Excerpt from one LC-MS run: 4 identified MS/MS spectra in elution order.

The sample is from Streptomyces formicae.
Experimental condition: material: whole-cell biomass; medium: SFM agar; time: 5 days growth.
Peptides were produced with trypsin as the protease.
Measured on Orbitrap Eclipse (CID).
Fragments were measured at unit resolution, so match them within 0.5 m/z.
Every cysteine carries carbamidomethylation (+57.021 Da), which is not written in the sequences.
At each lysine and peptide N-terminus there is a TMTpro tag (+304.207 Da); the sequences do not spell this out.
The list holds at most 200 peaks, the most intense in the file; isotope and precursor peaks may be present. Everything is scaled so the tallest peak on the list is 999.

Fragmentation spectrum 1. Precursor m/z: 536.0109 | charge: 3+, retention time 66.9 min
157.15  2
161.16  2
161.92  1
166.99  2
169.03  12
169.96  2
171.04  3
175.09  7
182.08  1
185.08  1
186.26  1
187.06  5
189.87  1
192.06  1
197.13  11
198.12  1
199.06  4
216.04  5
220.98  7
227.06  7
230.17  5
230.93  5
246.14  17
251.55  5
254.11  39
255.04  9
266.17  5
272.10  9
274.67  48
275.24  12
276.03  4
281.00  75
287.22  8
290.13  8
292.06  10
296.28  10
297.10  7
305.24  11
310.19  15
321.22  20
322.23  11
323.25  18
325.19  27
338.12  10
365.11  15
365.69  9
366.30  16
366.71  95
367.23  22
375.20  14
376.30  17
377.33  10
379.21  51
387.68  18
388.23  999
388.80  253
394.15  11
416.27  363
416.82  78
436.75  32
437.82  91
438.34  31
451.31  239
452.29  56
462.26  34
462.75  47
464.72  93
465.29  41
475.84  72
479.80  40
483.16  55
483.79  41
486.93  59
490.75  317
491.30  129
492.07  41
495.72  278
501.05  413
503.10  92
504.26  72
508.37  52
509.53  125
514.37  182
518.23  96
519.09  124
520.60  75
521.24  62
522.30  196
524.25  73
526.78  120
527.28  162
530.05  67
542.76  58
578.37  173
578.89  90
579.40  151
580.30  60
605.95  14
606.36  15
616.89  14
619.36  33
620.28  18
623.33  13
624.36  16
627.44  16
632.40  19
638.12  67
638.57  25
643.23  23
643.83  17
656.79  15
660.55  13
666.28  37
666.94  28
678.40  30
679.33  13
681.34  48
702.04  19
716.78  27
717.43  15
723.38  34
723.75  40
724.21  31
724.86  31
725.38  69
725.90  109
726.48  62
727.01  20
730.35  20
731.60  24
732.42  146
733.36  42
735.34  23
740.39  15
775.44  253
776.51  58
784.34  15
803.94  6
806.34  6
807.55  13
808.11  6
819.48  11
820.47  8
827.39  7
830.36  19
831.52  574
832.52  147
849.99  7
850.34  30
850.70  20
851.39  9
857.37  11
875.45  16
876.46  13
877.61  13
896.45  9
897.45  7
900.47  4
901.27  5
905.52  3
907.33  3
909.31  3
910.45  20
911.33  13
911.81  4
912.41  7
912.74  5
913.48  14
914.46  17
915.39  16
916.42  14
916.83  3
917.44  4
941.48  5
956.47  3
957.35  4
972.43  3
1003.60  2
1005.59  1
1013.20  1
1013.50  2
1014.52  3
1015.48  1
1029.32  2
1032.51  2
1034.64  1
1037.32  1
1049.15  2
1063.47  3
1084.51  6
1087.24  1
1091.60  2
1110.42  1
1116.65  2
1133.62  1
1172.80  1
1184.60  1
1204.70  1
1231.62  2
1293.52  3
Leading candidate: NTVIVPVGAK
Probability correct: 99%
Next best: none
PTMs: only the fixed ones; Elemental formula: C61[13C]14H130N14[15N]4O19; Backbone bonds with an ion: 7 of 9; Precursor neutral mass: 1605.011 Da
Interpreted peaks: 366.71 b4 2+; 388.23 y5 2+; 416.27 b5 2+; 437.82 y6 2+; 451.31 y1; 452.29 y1 isotope; 464.72 b6 2+; 514.37 b7 2+; 522.30 y2; 578.37 b9 2+; 579.40 y3; 580.30 y3 isotope; 619.36 b3; 678.40 y4; 679.33 y4 isotope; 732.42 b4; 733.36 b4 isotope; 775.44 y5; 776.51 y5 isotope; 831.52 b5; 832.52 b5 isotope

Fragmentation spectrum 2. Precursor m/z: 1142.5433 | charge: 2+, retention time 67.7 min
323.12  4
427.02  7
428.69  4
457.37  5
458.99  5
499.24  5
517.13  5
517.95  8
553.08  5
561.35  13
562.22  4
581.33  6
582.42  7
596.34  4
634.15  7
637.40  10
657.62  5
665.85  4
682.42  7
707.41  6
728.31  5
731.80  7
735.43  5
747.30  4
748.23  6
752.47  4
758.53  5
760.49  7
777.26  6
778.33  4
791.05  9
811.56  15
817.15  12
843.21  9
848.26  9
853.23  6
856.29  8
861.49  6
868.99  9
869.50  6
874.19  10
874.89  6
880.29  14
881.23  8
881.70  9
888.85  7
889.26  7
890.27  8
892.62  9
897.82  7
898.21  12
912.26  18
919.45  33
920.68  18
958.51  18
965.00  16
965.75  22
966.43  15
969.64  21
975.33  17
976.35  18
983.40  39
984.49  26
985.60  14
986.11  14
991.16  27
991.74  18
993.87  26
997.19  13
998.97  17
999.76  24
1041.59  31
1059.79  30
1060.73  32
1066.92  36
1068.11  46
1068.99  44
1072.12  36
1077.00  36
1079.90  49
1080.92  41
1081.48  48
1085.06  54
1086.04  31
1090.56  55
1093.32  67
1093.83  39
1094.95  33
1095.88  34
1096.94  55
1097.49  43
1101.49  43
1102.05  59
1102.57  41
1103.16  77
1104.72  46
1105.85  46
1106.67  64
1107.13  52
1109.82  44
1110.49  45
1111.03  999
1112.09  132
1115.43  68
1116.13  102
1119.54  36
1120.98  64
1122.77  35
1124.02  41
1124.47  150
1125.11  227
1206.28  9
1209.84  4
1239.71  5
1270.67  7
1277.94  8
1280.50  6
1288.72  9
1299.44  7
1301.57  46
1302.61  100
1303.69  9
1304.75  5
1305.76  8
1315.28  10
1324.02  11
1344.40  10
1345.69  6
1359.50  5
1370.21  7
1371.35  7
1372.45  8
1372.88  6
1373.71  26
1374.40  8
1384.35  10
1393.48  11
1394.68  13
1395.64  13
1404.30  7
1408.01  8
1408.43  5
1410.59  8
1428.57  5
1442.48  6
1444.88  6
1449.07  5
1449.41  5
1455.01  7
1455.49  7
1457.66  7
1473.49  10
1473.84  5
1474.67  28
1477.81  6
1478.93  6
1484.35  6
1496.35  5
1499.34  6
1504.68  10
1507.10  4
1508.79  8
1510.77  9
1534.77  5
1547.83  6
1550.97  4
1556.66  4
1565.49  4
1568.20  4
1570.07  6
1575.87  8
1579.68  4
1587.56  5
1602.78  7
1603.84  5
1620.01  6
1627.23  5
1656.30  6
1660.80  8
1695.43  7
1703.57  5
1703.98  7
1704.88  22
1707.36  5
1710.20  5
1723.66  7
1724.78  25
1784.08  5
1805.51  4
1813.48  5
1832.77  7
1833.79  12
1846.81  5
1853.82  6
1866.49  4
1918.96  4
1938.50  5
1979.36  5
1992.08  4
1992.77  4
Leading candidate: M(+15.99)ETETAPQWLTDEEQR
Probability correct: 90%
Next best: none
PTMs: oxidation on M1; Elemental formula: C90[13C]7H151N23[15N]2O36S; Backbone bonds with an ion: 1 of 15; Precursor neutral mass: 2283.072 Da
Interpreted peaks: 983.40 b6; 984.49 b6 isotope; 1301.57 y10

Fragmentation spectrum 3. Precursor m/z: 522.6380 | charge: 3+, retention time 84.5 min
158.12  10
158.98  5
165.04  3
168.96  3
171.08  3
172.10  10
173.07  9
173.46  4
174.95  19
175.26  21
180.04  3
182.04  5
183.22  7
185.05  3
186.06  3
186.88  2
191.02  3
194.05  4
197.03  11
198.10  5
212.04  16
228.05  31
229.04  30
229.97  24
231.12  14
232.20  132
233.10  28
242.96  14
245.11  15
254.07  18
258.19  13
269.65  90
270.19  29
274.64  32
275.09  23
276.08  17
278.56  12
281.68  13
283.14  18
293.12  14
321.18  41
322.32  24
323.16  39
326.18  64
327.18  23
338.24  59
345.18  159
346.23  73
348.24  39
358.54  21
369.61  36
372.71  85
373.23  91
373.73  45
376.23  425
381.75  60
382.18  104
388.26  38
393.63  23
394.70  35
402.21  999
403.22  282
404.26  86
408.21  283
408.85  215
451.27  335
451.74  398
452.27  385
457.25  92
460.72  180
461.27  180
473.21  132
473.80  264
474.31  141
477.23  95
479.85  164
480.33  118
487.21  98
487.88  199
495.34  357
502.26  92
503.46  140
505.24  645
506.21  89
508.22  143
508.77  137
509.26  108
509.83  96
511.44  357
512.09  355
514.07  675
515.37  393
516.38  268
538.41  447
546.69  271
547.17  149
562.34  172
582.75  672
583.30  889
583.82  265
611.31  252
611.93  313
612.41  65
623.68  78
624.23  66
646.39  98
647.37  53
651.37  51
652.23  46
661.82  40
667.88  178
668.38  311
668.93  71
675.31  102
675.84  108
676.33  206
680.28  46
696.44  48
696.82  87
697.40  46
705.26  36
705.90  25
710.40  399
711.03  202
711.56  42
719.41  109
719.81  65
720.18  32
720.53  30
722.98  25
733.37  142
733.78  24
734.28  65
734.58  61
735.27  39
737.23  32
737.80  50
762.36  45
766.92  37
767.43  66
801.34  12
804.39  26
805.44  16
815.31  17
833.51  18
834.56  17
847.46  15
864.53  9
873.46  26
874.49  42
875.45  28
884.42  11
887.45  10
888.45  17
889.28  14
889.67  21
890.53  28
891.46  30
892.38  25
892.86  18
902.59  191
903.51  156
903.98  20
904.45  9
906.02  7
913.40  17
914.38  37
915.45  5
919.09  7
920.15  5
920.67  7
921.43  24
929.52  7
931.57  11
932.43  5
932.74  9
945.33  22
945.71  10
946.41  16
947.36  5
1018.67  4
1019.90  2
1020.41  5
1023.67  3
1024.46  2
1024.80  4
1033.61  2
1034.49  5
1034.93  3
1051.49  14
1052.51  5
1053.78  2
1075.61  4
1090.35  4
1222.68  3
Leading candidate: SGIISASMLGLGR
Probability correct: 90%
Next best: none
PTMs: only the fixed ones; Elemental formula: C61[13C]7H121N17[15N]2O20S; Backbone bonds with an ion: 10 of 12; Precursor neutral mass: 1564.892 Da
Interpreted peaks: 175.26 y1; 232.20 y2; 345.18 y3; 402.21 y4; 403.22 y4 isotope; 451.74 b7-H2O 2+; 460.72 b7 2+; 515.37 y5; 562.34 b3; 583.30 b9 2+; 611.31 b10 2+; 646.39 y6; 647.37 y6 isotope; 668.38 b11 2+; 675.31 b4; 696.82 b12 2+; 733.37 y7; 762.36 b5; 804.39 y8; 805.44 y8 isotope; 891.46 y9

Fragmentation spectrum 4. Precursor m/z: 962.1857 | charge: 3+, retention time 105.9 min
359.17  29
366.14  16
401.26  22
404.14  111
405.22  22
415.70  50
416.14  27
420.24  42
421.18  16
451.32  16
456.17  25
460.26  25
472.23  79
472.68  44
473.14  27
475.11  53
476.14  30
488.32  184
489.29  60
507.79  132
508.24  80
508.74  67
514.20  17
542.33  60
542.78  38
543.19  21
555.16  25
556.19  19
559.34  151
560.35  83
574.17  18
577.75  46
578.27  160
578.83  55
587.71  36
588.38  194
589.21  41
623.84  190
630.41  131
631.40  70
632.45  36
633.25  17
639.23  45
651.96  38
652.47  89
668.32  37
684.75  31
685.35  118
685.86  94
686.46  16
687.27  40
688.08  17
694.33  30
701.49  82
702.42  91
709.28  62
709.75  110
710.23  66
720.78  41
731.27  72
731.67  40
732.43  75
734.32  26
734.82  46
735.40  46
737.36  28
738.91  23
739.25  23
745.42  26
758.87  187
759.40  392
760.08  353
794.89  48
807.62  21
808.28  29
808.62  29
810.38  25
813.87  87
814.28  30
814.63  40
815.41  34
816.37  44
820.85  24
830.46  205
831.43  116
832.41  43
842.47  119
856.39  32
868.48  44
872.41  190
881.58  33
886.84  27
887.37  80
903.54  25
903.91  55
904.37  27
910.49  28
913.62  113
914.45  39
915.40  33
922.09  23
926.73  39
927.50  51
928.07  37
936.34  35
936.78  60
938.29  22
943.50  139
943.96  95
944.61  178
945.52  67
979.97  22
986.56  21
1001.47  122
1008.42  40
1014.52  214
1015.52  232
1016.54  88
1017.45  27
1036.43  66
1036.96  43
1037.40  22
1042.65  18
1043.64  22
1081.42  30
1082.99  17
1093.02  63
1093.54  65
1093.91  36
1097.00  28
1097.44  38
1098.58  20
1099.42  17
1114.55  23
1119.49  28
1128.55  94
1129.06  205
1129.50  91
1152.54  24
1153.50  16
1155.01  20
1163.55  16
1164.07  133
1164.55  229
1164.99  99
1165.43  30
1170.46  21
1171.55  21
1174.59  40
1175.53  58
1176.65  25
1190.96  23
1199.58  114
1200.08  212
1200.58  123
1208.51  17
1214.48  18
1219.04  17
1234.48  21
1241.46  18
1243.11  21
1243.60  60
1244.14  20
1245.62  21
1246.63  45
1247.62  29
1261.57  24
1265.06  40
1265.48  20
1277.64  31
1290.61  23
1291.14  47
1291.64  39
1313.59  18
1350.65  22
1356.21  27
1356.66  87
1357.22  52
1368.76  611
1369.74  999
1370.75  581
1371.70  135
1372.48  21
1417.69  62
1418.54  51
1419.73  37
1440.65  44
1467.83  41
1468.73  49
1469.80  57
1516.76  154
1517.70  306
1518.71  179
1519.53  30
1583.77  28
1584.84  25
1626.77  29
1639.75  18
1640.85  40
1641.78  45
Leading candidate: DPDVVLACAGDVPTQEVLAAASLLR
Probability correct: 99%
Next best: none
PTMs: only the fixed ones; Elemental formula: C119[13C]7H211N31[15N]2O41S; Backbone bonds with an ion: 15 of 24; Precursor neutral mass: 2883.535 Da
Interpreted peaks: 401.26 y3; 420.24 b1; 421.18 b1 isotope; 488.32 y4; 507.79 b7 2+; 559.34 y5; 630.41 y6; 631.40 y6 isotope; 685.35 y13 2+; 701.49 y7; 758.87 b12 2+; 830.46 b5; 831.43 b5 isotope; 913.62 y9; 914.45 y9 isotope; 943.50 b6; 1014.52 b7; 1042.65 y10; 1128.55 b19 2+; 1164.07 b20 2+; 1174.59 b8; 1199.58 b21 2+; 1245.62 b9; 1368.76 y13; 1417.69 b11; 1418.54 b11 isotope; 1467.83 y14; 1516.76 b12